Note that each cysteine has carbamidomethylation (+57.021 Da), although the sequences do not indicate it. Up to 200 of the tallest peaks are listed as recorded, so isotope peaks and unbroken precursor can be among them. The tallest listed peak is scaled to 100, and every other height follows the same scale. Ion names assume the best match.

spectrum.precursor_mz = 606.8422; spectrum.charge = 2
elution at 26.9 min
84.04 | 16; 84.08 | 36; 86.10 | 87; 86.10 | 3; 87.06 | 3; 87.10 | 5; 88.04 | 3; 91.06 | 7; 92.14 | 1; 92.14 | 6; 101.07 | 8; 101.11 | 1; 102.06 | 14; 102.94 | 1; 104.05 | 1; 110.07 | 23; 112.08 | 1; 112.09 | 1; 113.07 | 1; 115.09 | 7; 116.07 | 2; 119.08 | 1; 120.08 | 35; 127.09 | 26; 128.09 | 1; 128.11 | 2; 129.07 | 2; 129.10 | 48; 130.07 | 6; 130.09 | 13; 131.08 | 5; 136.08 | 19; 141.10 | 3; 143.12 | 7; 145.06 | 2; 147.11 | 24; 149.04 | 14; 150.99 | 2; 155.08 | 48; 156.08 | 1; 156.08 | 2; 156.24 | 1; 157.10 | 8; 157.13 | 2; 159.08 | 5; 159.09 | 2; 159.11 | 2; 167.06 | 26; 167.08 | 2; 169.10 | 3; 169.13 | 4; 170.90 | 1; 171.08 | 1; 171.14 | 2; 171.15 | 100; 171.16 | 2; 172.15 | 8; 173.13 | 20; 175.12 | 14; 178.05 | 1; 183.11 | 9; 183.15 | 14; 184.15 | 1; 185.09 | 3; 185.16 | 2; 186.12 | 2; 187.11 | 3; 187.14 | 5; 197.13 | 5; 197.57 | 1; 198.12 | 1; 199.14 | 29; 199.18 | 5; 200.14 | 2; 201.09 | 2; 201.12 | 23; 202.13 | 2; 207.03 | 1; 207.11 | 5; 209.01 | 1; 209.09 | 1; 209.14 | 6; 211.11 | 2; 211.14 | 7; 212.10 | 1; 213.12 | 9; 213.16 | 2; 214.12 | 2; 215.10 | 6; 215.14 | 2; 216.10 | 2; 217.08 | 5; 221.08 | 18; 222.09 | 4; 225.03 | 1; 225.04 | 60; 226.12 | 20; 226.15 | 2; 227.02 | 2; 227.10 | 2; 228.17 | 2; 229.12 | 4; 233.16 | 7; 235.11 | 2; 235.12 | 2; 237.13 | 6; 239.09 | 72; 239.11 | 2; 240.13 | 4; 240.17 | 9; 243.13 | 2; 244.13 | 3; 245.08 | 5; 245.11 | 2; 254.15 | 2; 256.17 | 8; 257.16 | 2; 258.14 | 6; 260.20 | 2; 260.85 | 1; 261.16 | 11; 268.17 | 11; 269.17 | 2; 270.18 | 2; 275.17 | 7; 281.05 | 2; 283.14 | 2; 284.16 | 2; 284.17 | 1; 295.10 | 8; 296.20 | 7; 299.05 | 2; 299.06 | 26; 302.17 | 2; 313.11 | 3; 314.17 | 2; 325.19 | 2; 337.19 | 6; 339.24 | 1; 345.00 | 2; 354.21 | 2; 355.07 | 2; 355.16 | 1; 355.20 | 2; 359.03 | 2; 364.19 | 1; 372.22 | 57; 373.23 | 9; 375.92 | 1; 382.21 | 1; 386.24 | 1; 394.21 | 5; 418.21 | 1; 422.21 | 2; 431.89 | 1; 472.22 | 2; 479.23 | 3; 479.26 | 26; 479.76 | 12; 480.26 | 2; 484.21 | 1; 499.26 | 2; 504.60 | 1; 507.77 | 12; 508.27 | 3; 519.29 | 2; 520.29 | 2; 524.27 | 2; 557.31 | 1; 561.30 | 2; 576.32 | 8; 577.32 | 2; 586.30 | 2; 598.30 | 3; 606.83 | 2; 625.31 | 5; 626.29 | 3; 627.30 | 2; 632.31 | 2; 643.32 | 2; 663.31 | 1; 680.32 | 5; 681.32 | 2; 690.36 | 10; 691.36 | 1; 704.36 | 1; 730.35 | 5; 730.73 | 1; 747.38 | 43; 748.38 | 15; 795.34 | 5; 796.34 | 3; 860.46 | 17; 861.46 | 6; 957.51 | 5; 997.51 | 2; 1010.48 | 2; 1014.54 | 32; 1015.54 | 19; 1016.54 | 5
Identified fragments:
* 147.11 = y1 +K
* 275.17 = y2 +Q
* 372.22 = y3 +P
* 519.29 = y4 +F
* 576.32 = y5 +G
* 690.36 = y6 +N
* 747.38 = y7 +G
* 860.46 = y8 +L
* 957.51 = y9 +P
* 479.26 = y9++
* 1014.54 = y10 +G
* 507.77 = y10++
* 557.31 = y11++ +V
* 199.14 = b2 +VV
* 256.17 = b3 +G
* 129.10 = y1-H2O
* 130.09 = y1-NH3
* 257.16 = y2-H2O
* 258.14 = y2-NH3
* 354.21 = y3-H2O
* 355.20 = y3-NH3
* 730.35 = y7-NH3
* 997.51 = y10-NH3
* 499.26 = y10-NH3++
* 171.15 = a2
* 228.17 = a3
* 254.15 = internal VGP
* 268.17 = internal GPL
* 325.19 = internal GPLG
* 382.21 = internal PLGN
* 586.30 = internal PLGNGF
* 84.04 = Q-NH3 immonium
* 84.08 = K-NH3 immonium
* 86.10 = L/I immonium
* 87.06 = N immonium
* 101.07 = Q immonium
* 101.11 = K immonium
* 120.08 = F immonium
* 87.10 = L/I immonium iso1
* 172.15 = a2 iso1
* 269.17 = internal GPL iso1
* 373.23 = y3 iso1
* 479.76 = y9++ iso1
* 480.26 = y9++ iso2
* 508.27 = y10++ iso1
* 577.32 = y5 iso1
* 691.36 = y6 iso1
* 748.38 = y7 iso1
* 861.46 = y8 iso1
* 1015.54 = y10 iso1
* 1016.54 = y10 iso2
ID: VVGPLGNGFPQK
Confidence in the match: 99%
Close rivals: -
Elemental formula: C56H89N15O15 | Monoisotopic mass: 1211.6663 Da | Precursor mass error: +3.0 ppm | Matched intensity: 48% | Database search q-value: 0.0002 | Protein match: Dihydroorotate dehydrogenase B (NAD(+)), electron transfer subunit (pyrK, C7G706) | Neutral mass: 1211.670 Da | Stretches of unproven order: none

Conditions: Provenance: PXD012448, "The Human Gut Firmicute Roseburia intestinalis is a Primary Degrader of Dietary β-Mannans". Organism of origin: Roseburia intestinalis L1-82. Recorded for this sample: strain: L1-82; genome: PRJNA30005; medium: YCFA with 0.5% acetylated galactoglucomannan; time: mid-exponential phase. Enzyme used for proteolysis: trypsin. Spectra from Q Exactive, fragmentation method HCD.